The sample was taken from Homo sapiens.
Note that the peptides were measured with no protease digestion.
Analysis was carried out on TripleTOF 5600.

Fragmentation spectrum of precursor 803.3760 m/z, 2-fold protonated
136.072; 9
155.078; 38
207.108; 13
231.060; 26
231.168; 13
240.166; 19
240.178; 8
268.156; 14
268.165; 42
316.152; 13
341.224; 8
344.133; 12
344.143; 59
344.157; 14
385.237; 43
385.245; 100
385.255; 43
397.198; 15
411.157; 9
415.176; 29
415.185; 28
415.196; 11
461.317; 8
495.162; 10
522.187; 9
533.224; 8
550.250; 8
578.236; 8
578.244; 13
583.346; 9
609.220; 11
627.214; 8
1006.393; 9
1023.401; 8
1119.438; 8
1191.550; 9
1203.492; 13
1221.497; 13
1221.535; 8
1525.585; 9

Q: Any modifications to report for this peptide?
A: No reportable modification.

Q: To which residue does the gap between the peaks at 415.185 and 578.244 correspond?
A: Gap of 163.059 observed, consistent with residue mass 163.063 for tyrosine (Y).

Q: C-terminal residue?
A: Valine, symbol V.

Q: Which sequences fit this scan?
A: DDIAYSEDNPTPGIV
Probability: 0.99
Competing matches: -

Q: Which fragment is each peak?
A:
  385.245 y4
  344.143 b3
  268.165 int(PGI)
  155.078 int(PG)
  415.185 b4
  231.060 b2
  316.152 a3
  231.168 y2
  1221.497 b11
  1203.492 b11-H2O
  578.244 b5
  583.346 y6
  1191.550 y11
  1006.393 b9-NH3
  550.250 a5
  1023.401 b9

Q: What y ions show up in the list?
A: y2, y4, y6 and y11.

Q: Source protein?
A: Legumain (LGMN, Q99538), residues 72 to 86.